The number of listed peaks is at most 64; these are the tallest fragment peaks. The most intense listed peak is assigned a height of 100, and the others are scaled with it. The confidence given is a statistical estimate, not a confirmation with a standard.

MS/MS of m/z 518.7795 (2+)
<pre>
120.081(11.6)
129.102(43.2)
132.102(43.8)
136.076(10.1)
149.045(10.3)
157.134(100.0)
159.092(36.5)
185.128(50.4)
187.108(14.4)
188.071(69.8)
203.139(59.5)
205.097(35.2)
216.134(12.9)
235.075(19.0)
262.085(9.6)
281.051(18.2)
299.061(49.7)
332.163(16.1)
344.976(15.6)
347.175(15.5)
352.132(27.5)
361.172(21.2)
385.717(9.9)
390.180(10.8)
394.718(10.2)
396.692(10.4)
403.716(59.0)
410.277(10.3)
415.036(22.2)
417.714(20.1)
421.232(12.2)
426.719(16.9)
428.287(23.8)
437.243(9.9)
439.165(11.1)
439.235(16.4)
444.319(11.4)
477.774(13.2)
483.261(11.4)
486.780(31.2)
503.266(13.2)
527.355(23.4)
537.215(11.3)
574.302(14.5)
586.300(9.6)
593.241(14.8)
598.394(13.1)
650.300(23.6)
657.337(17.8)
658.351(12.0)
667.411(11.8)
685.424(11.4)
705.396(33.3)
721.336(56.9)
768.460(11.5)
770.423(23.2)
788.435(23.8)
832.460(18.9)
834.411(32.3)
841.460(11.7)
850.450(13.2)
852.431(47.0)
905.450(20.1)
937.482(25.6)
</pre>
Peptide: VSKIVASM(ox)W
Reliability: 99%
Could also be: none in contention
Bonds covered: 7 of 8 | Precursor neutral mass: 1035.544 Da
Annotation:
<pre>
120.081(11.6) ?
129.102(43.2) ?
132.102(43.8) ?
136.076(10.1) ?
149.045(10.3) ?
157.134(100.0) ?
159.092(36.5) W immonium
185.128(50.4) ?
187.108(14.4) b2
188.071(69.8) ?
203.139(59.5) ?
205.097(35.2) y1
216.134(12.9) ?
235.075(19.0) ?
262.085(9.6) ?
281.051(18.2) ?
299.061(49.7) ?
332.163(16.1) ?
344.976(15.6) ?
347.175(15.5) ?
352.132(27.5) y2
361.172(21.2) ?
385.717(9.9) ?
390.180(10.8) ?
394.718(10.2) ?
396.692(10.4) ?
403.716(59.0) ?
410.277(10.3) b4-H2O
415.036(22.2) ?
417.714(20.1) ?
421.232(12.2) ?
426.719(16.9) ?
428.287(23.8) b4
437.243(9.9) ?
439.165(11.1) y3
439.235(16.4) ?
444.319(11.4) ?
477.774(13.2) ?
483.261(11.4) ?
486.780(31.2) p-CH4SO++
503.266(13.2) ?
527.355(23.4) b5
537.215(11.3) ?
574.302(14.5) ?
586.300(9.6) ?
593.241(14.8) ?
598.394(13.1) b6
650.300(23.6) ?
657.337(17.8) ?
658.351(12.0) ?
667.411(11.8) b7-H2O
685.424(11.4) b7
705.396(33.3) ?
721.336(56.9) ?
768.460(11.5) b8-CH4SO
770.423(23.2) ?
788.435(23.8) ?
832.460(18.9) b8
834.411(32.3) ?
841.460(11.7) ?
850.450(13.2) y7
852.431(47.0) ?
905.450(20.1) ?
937.482(25.6) y8
</pre>

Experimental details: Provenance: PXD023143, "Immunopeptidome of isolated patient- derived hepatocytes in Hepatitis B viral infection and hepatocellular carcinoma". Sample species: Homo sapiens. Conditions of this sample: extract: HLA-I bound peptides (immunoprecipitation). Note that the peptides were measured with no protease digestion. The instrument was Orbitrap Fusion Lumos, and the fragmentation method was HCD.